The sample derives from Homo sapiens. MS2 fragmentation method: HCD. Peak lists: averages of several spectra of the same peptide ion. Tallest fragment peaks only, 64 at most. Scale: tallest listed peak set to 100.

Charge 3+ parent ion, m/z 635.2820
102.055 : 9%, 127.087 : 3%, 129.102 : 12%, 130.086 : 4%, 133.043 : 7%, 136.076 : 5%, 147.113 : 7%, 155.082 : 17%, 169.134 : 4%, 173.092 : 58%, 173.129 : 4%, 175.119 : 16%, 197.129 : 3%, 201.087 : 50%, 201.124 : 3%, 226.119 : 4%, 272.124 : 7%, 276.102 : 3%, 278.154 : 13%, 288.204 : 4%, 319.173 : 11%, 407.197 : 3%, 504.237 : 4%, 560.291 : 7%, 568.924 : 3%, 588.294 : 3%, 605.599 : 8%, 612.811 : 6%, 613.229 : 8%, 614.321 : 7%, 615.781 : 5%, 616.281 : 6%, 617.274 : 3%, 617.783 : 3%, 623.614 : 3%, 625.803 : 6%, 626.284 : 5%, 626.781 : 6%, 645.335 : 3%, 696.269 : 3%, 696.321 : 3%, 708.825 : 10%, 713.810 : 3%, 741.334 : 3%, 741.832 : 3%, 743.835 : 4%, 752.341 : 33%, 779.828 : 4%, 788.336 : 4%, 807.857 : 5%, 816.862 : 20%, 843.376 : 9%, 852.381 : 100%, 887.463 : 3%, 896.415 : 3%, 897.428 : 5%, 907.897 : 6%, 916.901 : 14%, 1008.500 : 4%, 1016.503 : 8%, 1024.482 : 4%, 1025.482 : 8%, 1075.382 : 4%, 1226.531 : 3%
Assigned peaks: 147.113 = y1, 278.154 = y2, 407.197 = y3, 696.269 = y5, 615.781 = y9^2, 708.825 = y10^2, 752.341 = y11^2, 816.862 = y12^2, 852.381 = y13^2, 916.901 = y14^2, 201.087 = b2, 272.124 = b3, 129.102 = y1-18, 130.086 = y1-17, 807.857 = y12-18^2, 843.376 = y13-18^2, 907.897 = y14-18^2, 173.092 = a2, 102.055 = E immonium, 133.043 = C(cam) immonium, 136.076 = Y immonium, 616.281 = y9^2 iso1
Proposed sequence: AEAESWYRSKC(cam)EEMK (firm)
Modified residues: carbamidomethylation on C11; Elemental formula: C80H122N22O28S2; Calculated monoisotopic mass: 1902.8240 Da; Bond coverage: 10 of 14